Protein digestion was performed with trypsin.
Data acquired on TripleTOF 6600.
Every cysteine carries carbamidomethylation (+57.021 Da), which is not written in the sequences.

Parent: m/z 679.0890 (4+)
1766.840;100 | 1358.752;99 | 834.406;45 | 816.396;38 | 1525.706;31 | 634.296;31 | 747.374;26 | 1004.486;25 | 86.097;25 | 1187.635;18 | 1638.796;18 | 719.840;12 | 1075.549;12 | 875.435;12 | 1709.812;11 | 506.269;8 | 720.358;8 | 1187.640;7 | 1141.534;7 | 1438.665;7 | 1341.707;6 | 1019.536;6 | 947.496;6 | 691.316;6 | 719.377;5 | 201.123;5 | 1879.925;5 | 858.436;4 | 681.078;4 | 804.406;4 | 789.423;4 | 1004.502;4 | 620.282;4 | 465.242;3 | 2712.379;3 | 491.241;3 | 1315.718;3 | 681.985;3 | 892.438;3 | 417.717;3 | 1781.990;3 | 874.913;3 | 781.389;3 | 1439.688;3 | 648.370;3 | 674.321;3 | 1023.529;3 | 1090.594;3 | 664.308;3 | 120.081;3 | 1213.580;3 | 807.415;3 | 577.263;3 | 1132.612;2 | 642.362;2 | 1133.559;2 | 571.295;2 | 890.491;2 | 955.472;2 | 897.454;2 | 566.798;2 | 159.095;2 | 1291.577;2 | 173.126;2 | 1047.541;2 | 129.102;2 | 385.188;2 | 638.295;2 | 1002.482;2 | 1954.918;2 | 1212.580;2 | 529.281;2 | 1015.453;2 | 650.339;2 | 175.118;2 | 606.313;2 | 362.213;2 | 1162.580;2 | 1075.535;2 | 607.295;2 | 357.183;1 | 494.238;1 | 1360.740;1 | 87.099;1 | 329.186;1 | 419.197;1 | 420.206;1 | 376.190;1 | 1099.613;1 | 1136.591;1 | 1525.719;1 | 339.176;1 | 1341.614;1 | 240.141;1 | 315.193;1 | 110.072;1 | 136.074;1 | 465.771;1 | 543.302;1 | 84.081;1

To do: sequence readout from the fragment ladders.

The precursor ion at m/z 679.0890 carries charge 4+, so its neutral mass is 2712.327 Da.

y series (read from the C-terminus; start 19.018, water plus a proton):
y1 175.118: +156.100 = R
y3 420.206: +245.088 = a gap consistent with M + N
y4 491.241: +71.035 = A
y5 620.282: +129.041 = E
y6 691.316: +71.034 = A
y7 804.406: +113.090 = L/I
y8 875.435: +71.029 = A
y9 1004.486: +129.051 = E
y10 1141.534: +137.048 = H
y11 1212.580: +71.046 = A
y12 1341.614: +129.034 = E
y13 1438.665: +97.051 = P
y14 1525.706: +87.041 = S
y15 1638.796: +113.090 = L/I
y? 1766.840: +128.044 = a gap consistent with Q, or A + G
y? 1879.925: +113.085 = L/I
End of the y ladder to MH+: 833.41 = residues left unassigned

With a proton (1.007) as the starting point, the b ladder from the N-terminus reads:
b? 419.197: +418.190 = residues left unassigned
b? 577.263: +158.066 = a gap consistent with A + S, or G + T
b? 634.296: +57.033 = G
b? 747.374: +113.078 = L/I
b? 834.406: +87.032 = S
b? 947.496: +113.090 = L/I
b? 1004.502: +57.006 = G
b? 1075.549: +71.047 = A

From these steps alone: (418.190 Da)(158.066 Da)GLSLGALSPEAHEALAEA(245.088 Da)R. Any L could be I.

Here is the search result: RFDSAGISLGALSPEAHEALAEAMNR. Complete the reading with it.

418.190: RFD, 418.196 by calculation
158.066: SA, 158.069 by calculation
245.088: MN, 245.083 by calculation
Total: 2712.329 Da calculated, 2712.327 Da from the precursor.

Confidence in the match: near certain
Identified fragments: L/I immonium (86.097) | L/I immonium iso1 (87.099) | H immonium (110.072) | F immonium (120.081) | int(IS-CO) (173.126) | y1 (175.118) | int(IS) (201.123) | b8²⁺ (417.717) | b3 (419.197) | y3 (420.206) | b9-H2O²⁺ (465.242) | y4 (491.241) | y9-NH3²⁺ (494.238) | b11-H2O²⁺ (529.281) | b5 (577.263) | y5 (620.282) | b6 (634.296) | y6 (691.316) | a7 (719.377) | y13²⁺ (719.840) | b7 (747.374) | y7 (804.406) | b8-H2O (816.396) | b8 (834.406) | y17-H2O²⁺ (874.913) | y8 (875.435) | b9 (947.496) | b19²⁺ (955.472) | y9 (1004.486) | b10 (1004.502) | b21²⁺ (1047.541) | b11 (1075.549) | y10 (1141.534) | y11 (1212.580) | y11 iso1 (1213.580) | y12 (1341.614) | y13 (1438.665) | y14 (1525.706) | y15 (1638.796) | y16 (1709.812) | y17 (1766.840) | y18 (1879.925)